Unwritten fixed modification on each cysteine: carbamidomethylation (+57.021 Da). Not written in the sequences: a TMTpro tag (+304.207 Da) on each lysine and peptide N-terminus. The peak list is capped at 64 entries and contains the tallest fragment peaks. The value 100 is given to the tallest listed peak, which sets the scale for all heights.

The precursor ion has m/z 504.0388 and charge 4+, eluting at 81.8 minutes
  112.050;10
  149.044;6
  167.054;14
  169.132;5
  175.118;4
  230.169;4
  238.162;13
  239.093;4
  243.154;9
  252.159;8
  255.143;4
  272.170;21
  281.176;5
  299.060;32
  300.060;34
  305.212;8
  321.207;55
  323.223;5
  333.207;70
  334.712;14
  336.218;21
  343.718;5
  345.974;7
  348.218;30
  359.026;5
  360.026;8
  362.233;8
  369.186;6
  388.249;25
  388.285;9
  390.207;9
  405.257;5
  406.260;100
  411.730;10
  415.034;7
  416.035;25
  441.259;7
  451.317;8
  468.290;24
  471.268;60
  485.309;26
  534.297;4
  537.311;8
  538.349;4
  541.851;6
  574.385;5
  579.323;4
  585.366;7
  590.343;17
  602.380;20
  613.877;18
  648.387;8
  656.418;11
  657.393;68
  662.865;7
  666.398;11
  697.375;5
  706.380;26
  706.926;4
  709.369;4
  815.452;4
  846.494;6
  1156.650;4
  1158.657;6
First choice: TPVSGSLKS(ph)PVPR 0.99
Modified residues: phosphorylation on S9 | Formula: C74[13C]14H152N19[15N]4O27P | Monoisotopic mass: 2012.1317 Da | Precursor mass error: -2.8 ppm | Share of listed intensity explained: 35%
Ions assigned:
  112.050;10 = ?
  149.044;6 = ?
  167.054;14 = ?
  169.132;5 = ?
  175.118;4 = y1
  230.169;4 = ?
  238.162;13 = ?
  239.093;4 = ?
  243.154;9 = ?
  252.159;8 = ?
  255.143;4 = y2-NH3
  272.170;21 = y2
  281.176;5 = ?
  299.060;32 = ?
  300.060;34 = ?
  305.212;8 = whole tag
  321.207;55 = ?
  323.223;5 = ?
  333.207;70 = ?
  334.712;14 = ?
  336.218;21 = ?
  343.718;5 = ?
  345.974;7 = ?
  348.218;30 = ?
  359.026;5 = ?
  360.026;8 = ?
  362.233;8 = ?
  369.186;6 = ?
  388.249;25 = ?
  388.285;9 = ?
  390.207;9 = ?
  405.257;5 = ?
  406.260;100 = b1
  411.730;10 = ?
  415.034;7 = ?
  416.035;25 = ?
  441.259;7 = ?
  451.317;8 = ?
  468.290;24 = y4
  471.268;60 = ?
  485.309;26 = ?
  534.297;4 = y6++
  537.311;8 = y5-H3PO4
  538.349;4 = ?
  541.851;6 = y7-H3PO4++
  574.385;5 = a3
  579.323;4 = ?
  585.366;7 = y8-H3PO4++
  590.343;17 = ?
  602.380;20 = b3
  613.877;18 = y9-H3PO4++
  648.387;8 = ?
  656.418;11 = ?
  657.393;68 = y10-H3PO4++
  662.865;7 = y9++
  666.398;11 = ?
  697.375;5 = y10-H2O++
  706.380;26 = y10++
  706.926;4 = y11-H3PO4++
  709.369;4 = ?
  815.452;4 = b6-H2O
  846.494;6 = ?
  1156.650;4 = ?
  1158.657;6 = ?

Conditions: Sample conditions: fraction: 6. The digest was prepared with trypsin. Fragmentation: HCD.